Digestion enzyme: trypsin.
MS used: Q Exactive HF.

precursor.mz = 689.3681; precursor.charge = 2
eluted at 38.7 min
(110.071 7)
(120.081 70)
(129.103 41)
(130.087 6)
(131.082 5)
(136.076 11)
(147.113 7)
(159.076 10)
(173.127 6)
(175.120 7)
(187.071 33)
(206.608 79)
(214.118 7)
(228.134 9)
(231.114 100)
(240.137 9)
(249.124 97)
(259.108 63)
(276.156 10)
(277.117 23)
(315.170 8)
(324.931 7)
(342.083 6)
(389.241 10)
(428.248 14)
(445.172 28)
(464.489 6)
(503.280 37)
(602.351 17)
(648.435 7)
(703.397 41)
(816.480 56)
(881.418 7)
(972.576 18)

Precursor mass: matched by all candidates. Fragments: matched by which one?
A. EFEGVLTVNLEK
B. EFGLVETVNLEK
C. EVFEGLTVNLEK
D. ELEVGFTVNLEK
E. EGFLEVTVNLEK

Option: A; peptide: EFEGVLTVNLEK. A count of matched b and y ions gives 9 for A, 7 for B, 7 for C, 6 for D and 7 for E.

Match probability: 0.99
Matched peaks:
147.113	y1 +K
276.156	y2 +E
389.241	y3 +L
503.280	y4 +N
602.351	y5 +V
703.397	y6 +T
816.480	y7 +L
972.576	y9 +GV
277.117	b2 +EF
129.103	y1-H2O
130.087	y1-NH3
259.108	b2-H2O
445.172	b4-H2O
249.124	a2
159.076	EG-CO internal
187.071	EG internal
214.118	VN internal
228.134	NL internal
428.248	LTVN internal
120.081	imm F